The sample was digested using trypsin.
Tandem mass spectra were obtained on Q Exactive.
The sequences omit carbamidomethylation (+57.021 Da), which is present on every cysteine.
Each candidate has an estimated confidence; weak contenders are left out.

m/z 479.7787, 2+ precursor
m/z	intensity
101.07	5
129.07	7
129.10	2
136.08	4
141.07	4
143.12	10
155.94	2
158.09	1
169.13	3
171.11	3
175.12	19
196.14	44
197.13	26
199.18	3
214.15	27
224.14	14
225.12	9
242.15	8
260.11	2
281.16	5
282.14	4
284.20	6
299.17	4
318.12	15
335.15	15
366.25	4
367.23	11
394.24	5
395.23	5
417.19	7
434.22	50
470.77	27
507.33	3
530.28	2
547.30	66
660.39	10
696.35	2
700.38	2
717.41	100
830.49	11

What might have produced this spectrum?
QLGLIVCR [high, 99%]

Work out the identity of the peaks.
101.07 a1, 143.12 internal-LG-CO, 158.09 y1-NH3, 171.11 internal-LG, 175.12 y1, 214.15 a2, 224.14 b2-H2O, 225.12 b2-NH3, 242.15 b2, 260.11 internal-VC, 281.16 b3-H2O, 282.14 b3-NH3, 284.20 internal-LGL, 299.17 b3, 318.12 y2-NH3, 335.15 y2, 394.24 b4-H2O, 395.23 b4-NH3, 417.19 y3-NH3, 434.22 y3, 470.77 precursor-H2O++, 507.33 b5-H2O, 530.28 y4-NH3, 547.30 y4, 660.39 y5, 700.38 y6-NH3, 717.41 y6, 830.49 y7

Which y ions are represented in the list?
y1, y2, y3, y4, y5, y6 and y7.

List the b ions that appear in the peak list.
b2 and b3.

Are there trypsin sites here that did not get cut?
No site was missed.

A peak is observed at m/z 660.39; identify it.
The peak at m/z 660.39 comes from y5, that is, the last 5 residues (LIVCR), charge 1+.